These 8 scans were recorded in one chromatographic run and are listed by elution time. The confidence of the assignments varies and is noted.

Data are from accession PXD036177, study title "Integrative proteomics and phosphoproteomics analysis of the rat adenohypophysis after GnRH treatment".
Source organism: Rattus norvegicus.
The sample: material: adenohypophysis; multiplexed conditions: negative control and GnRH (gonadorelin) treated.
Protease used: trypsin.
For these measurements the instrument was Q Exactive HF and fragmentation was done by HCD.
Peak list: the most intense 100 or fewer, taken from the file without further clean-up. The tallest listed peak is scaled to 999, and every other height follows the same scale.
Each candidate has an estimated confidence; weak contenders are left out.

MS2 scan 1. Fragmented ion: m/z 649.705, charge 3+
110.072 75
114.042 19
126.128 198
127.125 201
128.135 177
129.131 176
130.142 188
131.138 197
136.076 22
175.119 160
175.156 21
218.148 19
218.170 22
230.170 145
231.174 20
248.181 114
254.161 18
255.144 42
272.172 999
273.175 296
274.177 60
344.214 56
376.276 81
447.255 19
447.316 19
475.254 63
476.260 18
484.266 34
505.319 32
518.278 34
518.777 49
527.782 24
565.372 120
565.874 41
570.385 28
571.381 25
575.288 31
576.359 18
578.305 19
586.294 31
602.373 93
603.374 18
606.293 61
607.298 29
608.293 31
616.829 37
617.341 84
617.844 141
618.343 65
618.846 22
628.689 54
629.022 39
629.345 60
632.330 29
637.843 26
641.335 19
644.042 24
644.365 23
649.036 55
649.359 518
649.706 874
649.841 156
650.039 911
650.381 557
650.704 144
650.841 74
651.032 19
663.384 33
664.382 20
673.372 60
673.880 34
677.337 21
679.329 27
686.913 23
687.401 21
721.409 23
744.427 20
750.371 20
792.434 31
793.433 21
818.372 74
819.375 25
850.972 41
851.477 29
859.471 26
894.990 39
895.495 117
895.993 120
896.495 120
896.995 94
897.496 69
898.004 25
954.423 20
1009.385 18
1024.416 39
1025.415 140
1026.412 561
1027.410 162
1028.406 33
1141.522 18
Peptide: [+229.1629]-TEN[+0.9840]QDGK[+229.1629]IPEK[+229.1629] - 0.85
Calculated monoisotopic mass: 1946.0929 Da | Stretches of unproven order: T1-E2, Q4-D5, G6-K7
Assignments: 126.128 is reporter; 127.125 is reporter; 128.135 is reporter; 129.131 is reporter; 130.142 is reporter; 131.138 is reporter; 230.170 is whole tag; 231.174 is whole tag M+1; 376.276 is y1; 505.319 is y2; 565.372 is y6^2; 565.874 is y6^2 M+1; 575.288 is b3; 602.373 is y3; 603.374 is y3 M+1; 616.829 is b7^2; 649.706 is precursor^3; 650.039 is precursor^3 M+1; 673.372 is b8^2; 673.880 is b8^2 M+1; 686.913 is y8^2; 744.427 is y9^2; 818.372 is b5; 819.375 is b5 M+1

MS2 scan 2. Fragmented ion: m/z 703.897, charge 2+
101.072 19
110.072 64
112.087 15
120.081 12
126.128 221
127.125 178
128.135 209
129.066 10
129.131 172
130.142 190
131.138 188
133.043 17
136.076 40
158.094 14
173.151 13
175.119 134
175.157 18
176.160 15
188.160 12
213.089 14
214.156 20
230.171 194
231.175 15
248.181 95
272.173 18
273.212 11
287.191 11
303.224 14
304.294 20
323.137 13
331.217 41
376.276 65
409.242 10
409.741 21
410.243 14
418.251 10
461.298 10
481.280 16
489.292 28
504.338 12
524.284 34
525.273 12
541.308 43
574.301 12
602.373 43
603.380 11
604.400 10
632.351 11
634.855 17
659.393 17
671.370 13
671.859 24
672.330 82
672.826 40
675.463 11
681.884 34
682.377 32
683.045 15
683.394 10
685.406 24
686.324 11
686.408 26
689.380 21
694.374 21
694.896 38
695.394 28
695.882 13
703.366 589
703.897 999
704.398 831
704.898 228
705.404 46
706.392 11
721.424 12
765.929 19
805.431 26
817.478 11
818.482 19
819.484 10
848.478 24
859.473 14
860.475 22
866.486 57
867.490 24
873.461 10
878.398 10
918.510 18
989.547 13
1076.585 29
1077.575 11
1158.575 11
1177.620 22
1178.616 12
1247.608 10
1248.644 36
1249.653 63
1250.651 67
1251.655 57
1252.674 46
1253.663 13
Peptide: [+229.1629]-TSALTYPPATR - 0.99
Calculated monoisotopic mass: 1405.7768 Da | Stretches of unproven order: T5-Y6, P7-T10
Assignments: 112.087 is immonium R-NH3; 126.128 is reporter; 127.125 is reporter; 128.135 is reporter; 129.131 is reporter; 130.142 is reporter; 131.138 is reporter; 136.076 is immonium Y; 158.094 is y1-NH3; 175.119 is y1; 230.171 is whole tag; 231.175 is whole tag M+1; 303.224 is a1; 331.217 is b1; 418.251 is b2; 461.298 is a3; 489.292 is b3; 524.284 is y5-NH3; 541.308 is y5; 602.373 is b4; 603.380 is b4 M+1; 685.406 is b5-H2O; 694.896 is precursor-H2O^2; 695.394 is precursor-H2O^2 M+1; 703.897 is precursor^2; 704.398 is precursor^2 M+1; 704.898 is precursor^2 M+2; 705.404 is precursor^2 M+3; 805.431 is y7; 848.478 is b6-H2O; 866.486 is b6; 867.490 is b6 M+1; 918.510 is y8; 989.547 is y9; 1076.585 is y10

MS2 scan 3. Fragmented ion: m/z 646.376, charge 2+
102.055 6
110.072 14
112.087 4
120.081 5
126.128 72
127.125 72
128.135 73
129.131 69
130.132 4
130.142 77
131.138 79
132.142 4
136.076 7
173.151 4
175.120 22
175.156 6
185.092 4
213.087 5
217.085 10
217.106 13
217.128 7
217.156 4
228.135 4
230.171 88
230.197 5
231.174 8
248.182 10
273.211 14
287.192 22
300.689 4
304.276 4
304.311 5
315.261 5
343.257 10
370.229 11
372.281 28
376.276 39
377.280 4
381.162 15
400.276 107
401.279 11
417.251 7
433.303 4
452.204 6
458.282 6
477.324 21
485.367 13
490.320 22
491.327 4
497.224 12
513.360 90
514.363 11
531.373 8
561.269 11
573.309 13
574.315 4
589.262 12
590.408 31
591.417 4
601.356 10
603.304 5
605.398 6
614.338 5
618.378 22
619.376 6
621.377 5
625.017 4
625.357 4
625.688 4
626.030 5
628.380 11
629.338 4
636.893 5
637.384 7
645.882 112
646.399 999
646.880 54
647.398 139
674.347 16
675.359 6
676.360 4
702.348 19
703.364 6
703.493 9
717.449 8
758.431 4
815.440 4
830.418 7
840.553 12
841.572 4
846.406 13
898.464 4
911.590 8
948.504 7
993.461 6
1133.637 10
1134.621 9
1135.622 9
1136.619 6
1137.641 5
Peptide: [+229.1629]-C[+47.9847]AHILTK[+229.1629] - 0.90
Calculated monoisotopic mass: 1290.7372 Da | Stretches of unproven order: none
Assignments: 110.072 is immonium H; 126.128 is reporter; 127.125 is reporter; 128.135 is reporter; 129.131 is reporter; 130.132 is reporter; 130.142 is reporter; 131.138 is reporter; 132.142 is reporter M+1; 230.171 is whole tag; 231.174 is whole tag M+1; 376.276 is y1; 377.280 is y1 M+1; 381.162 is b1; 452.204 is b2; 477.324 is y2; 561.269 is a3; 589.262 is b3; 590.408 is y3; 674.347 is a4; 702.348 is b4; 703.493 is y4; 815.440 is b5; 840.553 is y5; 898.464 is b6-H2O; 911.590 is y6

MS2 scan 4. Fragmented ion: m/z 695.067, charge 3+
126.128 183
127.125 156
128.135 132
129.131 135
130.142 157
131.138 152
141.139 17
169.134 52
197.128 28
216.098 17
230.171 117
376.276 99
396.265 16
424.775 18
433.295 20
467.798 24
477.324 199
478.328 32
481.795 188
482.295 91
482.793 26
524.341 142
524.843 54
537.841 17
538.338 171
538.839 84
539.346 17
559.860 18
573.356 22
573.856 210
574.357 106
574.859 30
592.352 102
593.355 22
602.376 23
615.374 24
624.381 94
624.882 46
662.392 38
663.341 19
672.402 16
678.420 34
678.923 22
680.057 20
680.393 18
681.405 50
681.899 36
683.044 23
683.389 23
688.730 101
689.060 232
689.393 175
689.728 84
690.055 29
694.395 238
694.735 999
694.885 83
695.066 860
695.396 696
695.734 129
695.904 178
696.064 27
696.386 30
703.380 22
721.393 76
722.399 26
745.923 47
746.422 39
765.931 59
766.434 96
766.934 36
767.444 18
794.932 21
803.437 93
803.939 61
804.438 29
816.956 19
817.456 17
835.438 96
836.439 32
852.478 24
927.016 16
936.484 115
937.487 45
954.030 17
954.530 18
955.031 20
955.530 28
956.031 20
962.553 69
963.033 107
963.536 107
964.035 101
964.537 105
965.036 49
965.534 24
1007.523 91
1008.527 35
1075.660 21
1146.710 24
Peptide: [+229.1629]-K[+229.1629]GFGNIATNEDTK[+229.1629] via the M+1 peak - 0.99
Calculated monoisotopic mass: 2081.1726 Da | Stretches of unproven order: K1-F3
Assignments: 126.128 is reporter; 127.125 is reporter; 128.135 is reporter; 129.131 is reporter; 130.142 is reporter; 131.138 is reporter; 216.098 is internal TN; 230.171 is whole tag; 376.276 is y1; 396.265 is b3^2; 424.775 is b4^2; 477.324 is y2; 478.328 is y2 M+1; 481.795 is b5^2; 482.295 is b5^2 M+1; 482.793 is b5^2 M+2; 538.338 is b6^2; 538.839 is b6^2 M+1; 573.856 is b7^2; 574.357 is b7^2 M+1; 574.859 is b7^2 M+2; 592.352 is y3; 593.355 is y3 M+1; 615.374 is b8-H2O^2; 624.381 is b8^2; 624.882 is b8^2 M+1; 672.402 is b9-H2O^2; 681.405 is b9^2; 688.730 is precursor-H2O^3; 689.060 is precursor-NH3^3; 689.393 is precursor-NH3^3 M+1; 689.728 is precursor-NH3^3 M+2; 694.735 is precursor^3; 695.066 is precursor^3 M+1; 695.396 is precursor^3 M+2; 695.734 is precursor^3 M+3; 703.380 is y4-H2O; 721.393 is y4; 722.399 is y4 M+1; 745.923 is b10^2; 746.422 is b10^2 M+1; 803.437 is b11^2; 803.939 is b11^2 M+1; 804.438 is b11^2 M+2; 835.438 is y5; 836.439 is y5 M+1; 936.484 is y6; 937.487 is y6 M+1; 1007.523 is y7; 1008.527 is y7 M+1; 1075.660 is b6; 1146.710 is b7

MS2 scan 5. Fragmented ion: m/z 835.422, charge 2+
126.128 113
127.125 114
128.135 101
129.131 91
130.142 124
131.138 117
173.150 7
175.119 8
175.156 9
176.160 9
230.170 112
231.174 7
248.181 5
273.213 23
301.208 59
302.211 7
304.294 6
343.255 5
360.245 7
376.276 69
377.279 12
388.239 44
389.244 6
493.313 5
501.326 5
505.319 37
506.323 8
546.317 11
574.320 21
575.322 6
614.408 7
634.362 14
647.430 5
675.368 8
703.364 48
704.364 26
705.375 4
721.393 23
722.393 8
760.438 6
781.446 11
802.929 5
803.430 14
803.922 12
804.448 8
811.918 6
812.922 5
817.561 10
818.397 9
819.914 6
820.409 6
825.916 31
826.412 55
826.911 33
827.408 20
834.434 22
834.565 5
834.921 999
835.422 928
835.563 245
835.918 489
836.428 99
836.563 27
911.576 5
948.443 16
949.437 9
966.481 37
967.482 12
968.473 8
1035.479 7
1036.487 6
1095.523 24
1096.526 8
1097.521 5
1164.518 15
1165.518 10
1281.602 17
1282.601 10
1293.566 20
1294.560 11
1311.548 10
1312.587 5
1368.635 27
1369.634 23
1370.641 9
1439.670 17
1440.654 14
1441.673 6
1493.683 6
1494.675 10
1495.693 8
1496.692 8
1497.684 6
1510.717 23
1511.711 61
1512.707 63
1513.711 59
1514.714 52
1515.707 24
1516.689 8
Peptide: [+229.1629]-ASWEMNSEEK[+229.1629] via the M+1 peak - 0.99
Calculated monoisotopic mass: 1667.8231 Da | Stretches of unproven order: M5-N6
Assignments: 126.128 is reporter; 127.125 is reporter; 128.135 is reporter; 129.131 is reporter; 130.142 is reporter; 131.138 is reporter; 230.170 is whole tag; 231.174 is whole tag M+1; 273.213 is a1; 301.208 is b1; 302.211 is b1 M+1; 360.245 is a2; 376.276 is y1; 377.279 is y1 M+1; 388.239 is b2; 389.244 is b2 M+1; 505.319 is y2; 506.323 is y2 M+1; 574.320 is b3; 575.322 is b3 M+1; 634.362 is y3; 675.368 is a4; 703.364 is b4; 704.364 is b4 M+1; 721.393 is y4; 722.393 is y4 M+1; 825.916 is precursor-H2O^2; 826.412 is precursor-NH3^2; 826.911 is precursor-NH3^2 M+1; 827.408 is precursor-NH3^2 M+2; 834.921 is precursor^2; 835.422 is precursor^2 M+1; 835.918 is precursor^2 M+2; 948.443 is b6; 966.481 is y6; 967.482 is y6 M+1; 1035.479 is b7; 1036.487 is b7 M+1; 1095.523 is y7; 1096.526 is y7 M+1; 1097.521 is y7 M+2; 1164.518 is b8; 1165.518 is b8 M+1; 1281.602 is y8; 1282.601 is y8 M+1; 1293.566 is b9; 1294.560 is b9 M+1; 1368.635 is y9; 1369.634 is y9 M+1; 1370.641 is y9 M+2

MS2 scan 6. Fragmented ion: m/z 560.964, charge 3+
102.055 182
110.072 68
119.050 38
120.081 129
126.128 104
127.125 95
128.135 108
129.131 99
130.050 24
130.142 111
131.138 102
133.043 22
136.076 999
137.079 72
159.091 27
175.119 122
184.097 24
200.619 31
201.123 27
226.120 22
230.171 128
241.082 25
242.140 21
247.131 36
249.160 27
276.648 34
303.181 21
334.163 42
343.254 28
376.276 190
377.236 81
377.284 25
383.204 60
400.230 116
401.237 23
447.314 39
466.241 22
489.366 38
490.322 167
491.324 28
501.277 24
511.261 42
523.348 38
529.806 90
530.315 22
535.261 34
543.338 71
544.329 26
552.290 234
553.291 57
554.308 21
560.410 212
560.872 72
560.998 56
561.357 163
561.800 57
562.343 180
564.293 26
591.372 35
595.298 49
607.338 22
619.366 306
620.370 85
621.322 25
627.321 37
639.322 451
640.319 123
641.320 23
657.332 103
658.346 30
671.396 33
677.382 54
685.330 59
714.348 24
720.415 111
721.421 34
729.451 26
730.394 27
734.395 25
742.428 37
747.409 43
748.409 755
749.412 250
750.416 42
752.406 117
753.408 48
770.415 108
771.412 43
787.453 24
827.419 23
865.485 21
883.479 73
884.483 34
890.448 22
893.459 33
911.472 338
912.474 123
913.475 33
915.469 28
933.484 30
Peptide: [+229.1629]-FLEEYLSST[-18.0106]PQR - 0.75; [+229.1629]-FLEEYLSS[-18.0106]TPQR - 0.15
Assignments (top candidate): 102.055 is immonium E; 120.081 is immonium F; 126.128 is reporter; 127.125 is reporter; 128.135 is reporter; 129.131 is reporter; 130.142 is reporter; 131.138 is reporter; 136.076 is immonium Y; 137.079 is immonium Y M+1; 175.119 is y1; 200.619 is y3^2; 201.123 is internal LS; 226.120 is internal PQ; 230.171 is whole tag; 242.140 is y4^2; 276.648 is y5-H2O^2; 303.181 is y2; 377.236 is b1; 383.204 is y3-NH3; 400.230 is y3; 401.237 is y3 M+1; 466.241 is y4-NH3; 490.322 is b2; 491.324 is b2 M+1; 552.290 is y5-H2O; 553.291 is y5-H2O M+1; 591.372 is a3; 619.366 is b3; 620.370 is b3 M+1; 639.322 is y6-H2O; 657.332 is y6; 720.415 is a4; 721.421 is a4 M+1; 730.394 is b4-H2O; 748.409 is b4; 749.412 is b4 M+1; 750.416 is b4 M+2; 752.406 is y7-H2O; 753.408 is y7-H2O M+1; 770.415 is y7; 771.412 is y7 M+1; 883.479 is a5; 884.483 is a5 M+1; 893.459 is b5-H2O; 911.472 is b5; 912.474 is b5 M+1; 913.475 is b5 M+2; 915.469 is y8-H2O; 933.484 is y8

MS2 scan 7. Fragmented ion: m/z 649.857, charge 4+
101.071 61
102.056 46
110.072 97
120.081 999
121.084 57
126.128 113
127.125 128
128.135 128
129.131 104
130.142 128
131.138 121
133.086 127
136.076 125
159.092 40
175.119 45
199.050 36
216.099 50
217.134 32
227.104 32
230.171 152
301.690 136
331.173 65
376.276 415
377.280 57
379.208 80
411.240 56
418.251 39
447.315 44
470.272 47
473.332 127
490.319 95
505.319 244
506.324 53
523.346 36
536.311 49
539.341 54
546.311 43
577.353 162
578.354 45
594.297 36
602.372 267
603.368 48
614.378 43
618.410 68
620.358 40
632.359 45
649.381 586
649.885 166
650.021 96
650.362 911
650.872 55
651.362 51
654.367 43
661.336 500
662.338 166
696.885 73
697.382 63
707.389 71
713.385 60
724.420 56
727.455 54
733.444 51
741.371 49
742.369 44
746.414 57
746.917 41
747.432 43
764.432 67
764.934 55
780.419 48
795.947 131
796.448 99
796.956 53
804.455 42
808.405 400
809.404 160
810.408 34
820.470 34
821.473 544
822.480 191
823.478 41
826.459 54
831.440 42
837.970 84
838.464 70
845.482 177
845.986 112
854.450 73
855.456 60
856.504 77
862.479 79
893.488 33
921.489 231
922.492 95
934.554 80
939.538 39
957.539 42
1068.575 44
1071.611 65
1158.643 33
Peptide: [+229.1629]-TSQDFLFSQLQHLPFSNK[+229.1629] via the M+1 peak - 0.99
Calculated monoisotopic mass: 2594.3899 Da | Stretches of unproven order: T1-S2, S8-Q11
Assignments: 101.071 is immonium Q; 110.072 is immonium H; 120.081 is immonium F; 121.084 is immonium F M+1; 126.128 is reporter; 127.125 is reporter; 128.135 is reporter; 129.131 is reporter; 130.142 is reporter; 131.138 is reporter; 216.099 is internal SQ; 230.171 is whole tag; 376.276 is y1; 377.280 is y1 M+1; 379.208 is internal LQH; 411.240 is y5^2; 418.251 is b2; 490.319 is y2; 536.311 is y7^2; 546.311 is b3; 577.353 is y3; 578.354 is y3 M+1; 661.336 is b4; 662.338 is b4 M+1; 707.389 is y4-NH3; 724.420 is y4; 764.432 is y11^2; 764.934 is y11^2 M+1; 804.455 is y5-NH3; 808.405 is b5; 809.404 is b5 M+1; 810.408 is b5 M+2; 821.473 is y5; 822.480 is y5 M+1; 823.478 is y5 M+2; 837.970 is y12^2; 838.464 is y12^2 M+1; 893.488 is a6; 921.489 is b6; 922.492 is b6 M+1; 934.554 is y6; 1071.611 is y7

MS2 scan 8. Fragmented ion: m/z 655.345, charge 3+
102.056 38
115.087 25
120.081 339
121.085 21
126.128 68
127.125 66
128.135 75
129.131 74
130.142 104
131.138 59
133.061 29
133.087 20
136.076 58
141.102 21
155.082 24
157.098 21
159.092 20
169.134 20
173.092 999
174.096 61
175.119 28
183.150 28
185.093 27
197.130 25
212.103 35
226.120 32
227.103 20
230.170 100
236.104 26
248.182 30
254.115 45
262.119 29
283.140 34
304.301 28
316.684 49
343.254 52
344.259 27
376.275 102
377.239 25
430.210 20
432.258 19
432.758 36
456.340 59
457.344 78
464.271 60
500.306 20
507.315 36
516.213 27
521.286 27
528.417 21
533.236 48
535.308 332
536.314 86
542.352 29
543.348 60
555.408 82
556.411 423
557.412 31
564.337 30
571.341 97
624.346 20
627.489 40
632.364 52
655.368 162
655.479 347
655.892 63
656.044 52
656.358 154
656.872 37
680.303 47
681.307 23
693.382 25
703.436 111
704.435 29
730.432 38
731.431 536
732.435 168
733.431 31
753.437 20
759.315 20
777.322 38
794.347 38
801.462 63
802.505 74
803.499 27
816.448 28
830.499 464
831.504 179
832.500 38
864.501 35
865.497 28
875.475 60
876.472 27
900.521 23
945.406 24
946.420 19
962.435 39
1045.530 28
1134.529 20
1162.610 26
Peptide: [+229.1629]-FSAPVVPSSFNFGGPAPG - 0.80
Assignments: 120.081 is immonium F; 121.085 is immonium F M+1; 126.128 is reporter; 127.125 is reporter; 128.135 is reporter; 129.131 is reporter; 130.142 is reporter; 131.138 is reporter; 155.082 is y2-H2O; 157.098 is internal PS-CO; 169.134 is internal PV-CO; 173.092 is y2; 174.096 is y2 M+1; 185.093 is internal PS; 197.130 is internal PV; 212.103 is internal GGP; 226.120 is y3-H2O; 230.170 is whole tag; 262.119 is internal FN; 283.140 is internal GGPA; 377.239 is b1; 464.271 is b2; 507.315 is a3; 533.236 is internal PSSFN; 535.308 is b3; 536.314 is b3 M+1; 632.364 is b4; 680.303 is internal PSSFNF; 681.307 is internal PSSFNF M+1; 703.436 is a5; 704.435 is a5 M+1; 731.431 is b5; 732.435 is b5 M+1; 802.505 is a6; 830.499 is b6; 831.504 is b6 M+1; 1134.529 is y12